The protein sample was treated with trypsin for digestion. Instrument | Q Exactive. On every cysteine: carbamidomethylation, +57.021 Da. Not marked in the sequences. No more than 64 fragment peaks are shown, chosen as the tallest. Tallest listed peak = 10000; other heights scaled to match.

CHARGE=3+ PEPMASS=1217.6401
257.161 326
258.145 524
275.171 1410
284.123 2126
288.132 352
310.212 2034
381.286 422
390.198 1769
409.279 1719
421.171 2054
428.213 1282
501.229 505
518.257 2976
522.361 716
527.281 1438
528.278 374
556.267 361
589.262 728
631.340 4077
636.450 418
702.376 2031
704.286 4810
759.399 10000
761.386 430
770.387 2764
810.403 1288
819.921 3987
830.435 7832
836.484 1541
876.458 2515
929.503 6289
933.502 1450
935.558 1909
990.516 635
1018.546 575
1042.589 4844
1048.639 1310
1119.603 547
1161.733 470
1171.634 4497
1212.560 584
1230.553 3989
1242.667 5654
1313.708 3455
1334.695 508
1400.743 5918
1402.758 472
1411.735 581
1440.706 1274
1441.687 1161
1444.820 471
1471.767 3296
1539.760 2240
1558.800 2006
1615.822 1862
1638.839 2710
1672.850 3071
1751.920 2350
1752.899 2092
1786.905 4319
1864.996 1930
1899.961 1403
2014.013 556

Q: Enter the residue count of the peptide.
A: Residue count: 37.

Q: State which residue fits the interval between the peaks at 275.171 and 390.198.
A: Measured gap 115.027 versus residue mass 115.027: a match to aspartate (D).

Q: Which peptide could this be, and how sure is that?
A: FSADPADPSDKVPLVVLINGGSASAAEIVAGALQDQK, 99%

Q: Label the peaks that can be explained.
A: 759.399 = y7; 830.435 = y8; 929.503 = y9; 1400.743 = y14; 1242.667 = y12; 1042.589 = y10; 704.286 = b7; 1171.634 = y11; 1786.905 = y19; 631.340 = y5; 1230.553 = b12; 819.921 = b16²⁺; 1313.708 = y13; 1471.767 = y15; 1672.850 = y18; 518.257 = y4; 770.387 = b15²⁺; 1638.839 = b16; 876.458 = b17²⁺; 1751.920 = b17; 1539.760 = b15; 284.123 = internal ADP; 1752.899 = b36²⁺; 421.171 = b4; 310.212 = internal VPL; 702.376 = y6; 1558.800 = y16; 1864.996 = b18; 1615.822 = y17; 390.198 = y3; 409.279 = internal VPLV; 527.281 = internal PSDKV; 275.171 = y2; 1899.961 = y20; 428.213 = internal PSDK; 1440.706 = b14; 589.262 = b6; 522.361 = internal PLVVL; 1212.560 = b12-H2O; 1018.546 = b20²⁺; 258.145 = y2-NH3; 501.229 = y4-NH3; 761.386 = b15-H2O²⁺; 288.132 = b3-H2O; 257.161 = y2-H2O